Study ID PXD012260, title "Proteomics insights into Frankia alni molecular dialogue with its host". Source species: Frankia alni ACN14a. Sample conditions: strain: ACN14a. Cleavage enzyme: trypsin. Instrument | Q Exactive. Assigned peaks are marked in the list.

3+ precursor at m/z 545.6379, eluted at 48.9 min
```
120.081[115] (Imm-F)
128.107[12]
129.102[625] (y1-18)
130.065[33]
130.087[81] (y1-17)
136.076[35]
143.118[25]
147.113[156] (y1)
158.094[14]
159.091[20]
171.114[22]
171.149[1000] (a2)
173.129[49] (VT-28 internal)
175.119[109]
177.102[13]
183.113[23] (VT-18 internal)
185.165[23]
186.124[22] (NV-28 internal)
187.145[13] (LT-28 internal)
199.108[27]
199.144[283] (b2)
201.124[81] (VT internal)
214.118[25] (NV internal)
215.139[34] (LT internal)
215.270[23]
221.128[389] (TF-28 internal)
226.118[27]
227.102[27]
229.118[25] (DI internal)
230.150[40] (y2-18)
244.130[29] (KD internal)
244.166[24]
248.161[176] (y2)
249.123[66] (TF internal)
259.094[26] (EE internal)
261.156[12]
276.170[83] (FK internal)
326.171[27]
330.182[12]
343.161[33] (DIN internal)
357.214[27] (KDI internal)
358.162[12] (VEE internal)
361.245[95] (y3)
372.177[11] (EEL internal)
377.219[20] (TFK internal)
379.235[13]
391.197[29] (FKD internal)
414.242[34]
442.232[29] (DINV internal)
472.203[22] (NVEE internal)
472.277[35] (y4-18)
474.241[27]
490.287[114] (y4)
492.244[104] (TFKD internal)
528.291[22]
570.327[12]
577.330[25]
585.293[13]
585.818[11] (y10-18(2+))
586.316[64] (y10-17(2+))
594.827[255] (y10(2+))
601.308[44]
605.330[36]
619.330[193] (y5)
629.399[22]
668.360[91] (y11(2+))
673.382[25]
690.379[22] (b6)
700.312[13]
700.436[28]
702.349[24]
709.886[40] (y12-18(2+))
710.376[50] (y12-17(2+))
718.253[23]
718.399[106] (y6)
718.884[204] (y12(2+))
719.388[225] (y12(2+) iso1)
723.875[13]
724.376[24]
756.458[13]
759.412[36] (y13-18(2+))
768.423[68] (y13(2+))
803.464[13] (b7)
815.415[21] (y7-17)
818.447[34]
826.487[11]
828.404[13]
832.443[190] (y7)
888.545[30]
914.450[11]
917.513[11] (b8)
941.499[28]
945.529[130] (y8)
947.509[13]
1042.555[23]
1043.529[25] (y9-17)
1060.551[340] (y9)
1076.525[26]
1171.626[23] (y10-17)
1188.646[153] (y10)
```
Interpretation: VVTFKDINVEELTK (very high, 99%)
Mods: none; Molecular formula: C74H123N17O24; Calculated mass: 1633.8927 Da; Intensity explained: 85%; Backbone bonds with an ion: 13 of 13; From protein: Protein often found in Actinomycetes clustered with signal peptidase and/or RNaseHII (FRAAL5786, Q0RDP8); Stretches of unproven order: none